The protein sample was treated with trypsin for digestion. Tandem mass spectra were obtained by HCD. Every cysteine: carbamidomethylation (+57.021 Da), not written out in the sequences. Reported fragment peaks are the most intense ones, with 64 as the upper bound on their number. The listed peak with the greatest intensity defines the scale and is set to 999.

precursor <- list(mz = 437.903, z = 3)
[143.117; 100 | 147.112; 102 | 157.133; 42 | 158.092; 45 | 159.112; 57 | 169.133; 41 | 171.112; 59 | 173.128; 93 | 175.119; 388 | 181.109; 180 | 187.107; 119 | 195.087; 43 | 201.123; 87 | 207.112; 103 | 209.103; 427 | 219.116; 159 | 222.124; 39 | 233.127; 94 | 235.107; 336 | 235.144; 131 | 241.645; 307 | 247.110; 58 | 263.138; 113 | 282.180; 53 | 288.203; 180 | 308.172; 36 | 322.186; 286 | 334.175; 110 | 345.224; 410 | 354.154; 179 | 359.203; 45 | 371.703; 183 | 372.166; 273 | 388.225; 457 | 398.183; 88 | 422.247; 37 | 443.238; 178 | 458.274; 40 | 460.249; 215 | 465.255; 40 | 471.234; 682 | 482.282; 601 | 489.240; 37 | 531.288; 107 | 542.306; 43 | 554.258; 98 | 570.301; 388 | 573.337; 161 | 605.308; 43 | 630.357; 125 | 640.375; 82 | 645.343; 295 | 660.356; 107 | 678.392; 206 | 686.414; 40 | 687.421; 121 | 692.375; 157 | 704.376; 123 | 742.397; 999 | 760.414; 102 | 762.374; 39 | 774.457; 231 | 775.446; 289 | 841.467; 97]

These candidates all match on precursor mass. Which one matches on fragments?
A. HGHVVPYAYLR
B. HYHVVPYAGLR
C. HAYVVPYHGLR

The answer is C, HAYVVPYHGLR.

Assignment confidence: high, 99%
Fragment ions: internal-GL-CO (143.117), y_1-NH3 (158.092), internal-GL (171.112), y_1 (175.119), a_2 (181.109), internal-HG (195.087), internal-AY-CO (207.112), b_2 (209.103), internal-AY (235.107), internal-YV-CO (235.144), y_4²⁺ (241.645), internal-YV (263.138), y_2 (288.203), internal-HGL (308.172), internal-AYV (334.175), y_3 (345.224), b_3-H2O (354.154), y_6²⁺ (371.703), b_3 (372.166), internal-PYH (398.183), a_4 (443.238), y_4-NH3 (465.255), b_4 (471.234), y_4 (482.282), a_5 (542.306), b_5 (570.301), y_5 (645.343), y_6 (742.397), y_7 (841.467)